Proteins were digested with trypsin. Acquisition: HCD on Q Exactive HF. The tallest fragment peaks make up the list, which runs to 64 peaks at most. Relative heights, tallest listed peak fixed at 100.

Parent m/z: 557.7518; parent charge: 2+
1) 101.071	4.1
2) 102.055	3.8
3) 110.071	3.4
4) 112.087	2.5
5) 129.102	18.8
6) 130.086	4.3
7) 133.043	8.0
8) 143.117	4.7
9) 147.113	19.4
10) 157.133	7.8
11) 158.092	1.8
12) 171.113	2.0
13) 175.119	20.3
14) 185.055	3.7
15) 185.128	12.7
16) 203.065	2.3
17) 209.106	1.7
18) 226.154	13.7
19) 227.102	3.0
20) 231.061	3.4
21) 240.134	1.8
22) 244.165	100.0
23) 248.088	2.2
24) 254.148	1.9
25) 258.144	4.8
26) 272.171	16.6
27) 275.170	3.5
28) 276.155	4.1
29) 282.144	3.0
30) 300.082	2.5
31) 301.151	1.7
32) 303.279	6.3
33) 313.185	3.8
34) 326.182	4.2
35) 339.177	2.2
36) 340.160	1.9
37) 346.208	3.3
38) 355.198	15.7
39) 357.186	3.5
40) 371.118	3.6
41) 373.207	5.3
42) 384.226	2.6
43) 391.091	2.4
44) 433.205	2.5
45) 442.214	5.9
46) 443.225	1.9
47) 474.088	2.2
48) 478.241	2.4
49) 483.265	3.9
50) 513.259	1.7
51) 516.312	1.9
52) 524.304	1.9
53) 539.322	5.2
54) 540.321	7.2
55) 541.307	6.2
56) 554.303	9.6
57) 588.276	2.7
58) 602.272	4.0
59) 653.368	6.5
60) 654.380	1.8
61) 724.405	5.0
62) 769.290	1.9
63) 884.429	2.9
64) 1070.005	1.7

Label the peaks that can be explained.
[(147.113, "y1+"), (129.102, "y1-H2O+"), (554.303, "y6+"), (133.043, "immonium C(cam)"), (653.368, "y7+"), (724.405, "y8+"), (258.144, "y3-NH3+"), (130.086, "y1-NH3+"), (483.265, "y5+"), (275.170, "y3+"), (231.061, "b2+"), (110.071, "immonium H"), (346.208, "y4+"), (884.429, "y9+"), (391.091, "b3+"), (203.065, "a2+"), (769.290, "b7+")]

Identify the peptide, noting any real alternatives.
DDC(+57.02)AVAHAGAK
ID confidence: high, 99%

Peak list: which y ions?
y1, y3, y4, y5, y6, y7, y8 and y9.

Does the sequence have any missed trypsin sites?
None.